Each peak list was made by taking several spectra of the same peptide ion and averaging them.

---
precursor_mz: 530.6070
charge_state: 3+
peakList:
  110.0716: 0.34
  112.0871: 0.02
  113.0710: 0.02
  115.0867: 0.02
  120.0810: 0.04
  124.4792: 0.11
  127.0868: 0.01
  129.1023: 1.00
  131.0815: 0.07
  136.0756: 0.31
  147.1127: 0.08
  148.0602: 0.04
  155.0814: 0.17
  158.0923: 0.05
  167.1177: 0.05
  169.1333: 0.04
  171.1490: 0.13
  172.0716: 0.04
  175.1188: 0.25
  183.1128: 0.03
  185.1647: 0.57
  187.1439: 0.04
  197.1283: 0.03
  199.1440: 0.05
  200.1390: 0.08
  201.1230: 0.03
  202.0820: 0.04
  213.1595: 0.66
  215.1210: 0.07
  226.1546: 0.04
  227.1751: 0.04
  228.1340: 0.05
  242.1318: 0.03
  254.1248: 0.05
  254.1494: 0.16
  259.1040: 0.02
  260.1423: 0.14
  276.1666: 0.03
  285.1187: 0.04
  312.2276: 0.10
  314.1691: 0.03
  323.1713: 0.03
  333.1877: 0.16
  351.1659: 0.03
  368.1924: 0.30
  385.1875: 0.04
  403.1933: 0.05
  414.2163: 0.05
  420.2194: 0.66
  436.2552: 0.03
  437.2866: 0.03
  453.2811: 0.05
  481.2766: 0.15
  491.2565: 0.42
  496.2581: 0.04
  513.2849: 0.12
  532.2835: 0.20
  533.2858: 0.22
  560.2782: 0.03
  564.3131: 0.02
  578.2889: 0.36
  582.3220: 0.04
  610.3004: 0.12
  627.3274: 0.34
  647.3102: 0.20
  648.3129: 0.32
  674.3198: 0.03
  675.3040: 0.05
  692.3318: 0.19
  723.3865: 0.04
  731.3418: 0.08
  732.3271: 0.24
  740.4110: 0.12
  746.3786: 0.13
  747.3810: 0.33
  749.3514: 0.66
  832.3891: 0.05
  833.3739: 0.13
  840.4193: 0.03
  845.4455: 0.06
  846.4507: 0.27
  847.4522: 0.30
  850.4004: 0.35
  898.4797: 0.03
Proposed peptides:
#1 KMPGVNLTGNSASGTR (0.99)
PTMs: none
Elemental formula: C64H112N22O23S
Monoisotopic mass: 1588.7991 Da
Explained intensity: 45%
Stretches of unproven order: K1-M2, P3-G4
Fragment matches:
112.0871: Imm-R-NH3
158.0923: y1-NH3
175.1188: y1
242.1318: b2-H2O
254.1494: int PGV
259.1040: int GNS
260.1423: b2
276.1666: y2
314.1691: b6^2
333.1877: y3
368.1924: int PGVN
385.1875: int MPGV
403.1933: y4-NH3
414.2163: b4
420.2194: y4
481.2766: int PGVNL
491.2565: y5
496.2581: b5-NH3
513.2849: b5
560.2782: y6-H2O
578.2889: y6
582.3220: int PGVNLT
610.3004: b6-NH3
627.3274: b6
674.3198: y7-H2O
675.3040: y7-NH3
692.3318: y7
723.3865: b7-NH3
732.3271: y8-NH3
740.4110: b7
749.3514: y8
832.3891: y9-H2O
833.3739: y9-NH3
850.4004: y9
898.4797: b9

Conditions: Organism(s): Escherichia coli. The method of fragmentation was HCD.